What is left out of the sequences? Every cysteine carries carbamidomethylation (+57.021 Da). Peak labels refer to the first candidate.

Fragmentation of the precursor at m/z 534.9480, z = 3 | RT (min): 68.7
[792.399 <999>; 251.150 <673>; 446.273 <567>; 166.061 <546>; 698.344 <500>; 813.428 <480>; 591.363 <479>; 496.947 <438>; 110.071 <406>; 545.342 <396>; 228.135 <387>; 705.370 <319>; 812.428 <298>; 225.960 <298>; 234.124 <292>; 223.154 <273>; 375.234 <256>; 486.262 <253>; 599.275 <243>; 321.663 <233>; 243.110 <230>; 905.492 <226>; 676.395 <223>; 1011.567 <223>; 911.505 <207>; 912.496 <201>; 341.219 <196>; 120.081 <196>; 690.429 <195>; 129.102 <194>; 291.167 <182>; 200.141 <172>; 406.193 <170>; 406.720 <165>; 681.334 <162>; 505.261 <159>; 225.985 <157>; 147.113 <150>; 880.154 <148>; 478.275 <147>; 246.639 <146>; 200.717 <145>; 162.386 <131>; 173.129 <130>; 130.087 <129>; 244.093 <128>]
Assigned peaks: 375.23 y3, 446.27 y4, 545.34 y5, 705.37 y6, 792.40 y7, 905.49 y8, 243.11 b2, 599.28 b5, 698.34 b6, 341.22 internal QVL
Putative IDs:
1. NQLDQVLSCVASLR	99%
Modifications: only the fixed ones | Elemental formula: C66H115N21O23S | Theoretical neutral mass: 1601.8195 Da | Precursor error: +1.6 ppm | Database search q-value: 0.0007 | Precursor neutral mass: 1601.822 Da

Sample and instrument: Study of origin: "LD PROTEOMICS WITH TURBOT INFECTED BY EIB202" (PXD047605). Organism(s): Scophthalmus maximus. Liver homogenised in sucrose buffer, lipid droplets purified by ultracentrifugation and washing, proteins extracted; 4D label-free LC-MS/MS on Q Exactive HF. Sample details: material: liver lipid droplets; time: 48 hours post-injection; treatment: PBS injection (control). Proteolytic enzyme: trypsin. MS instrument: Q Exactive HF | fragmentation: HCD.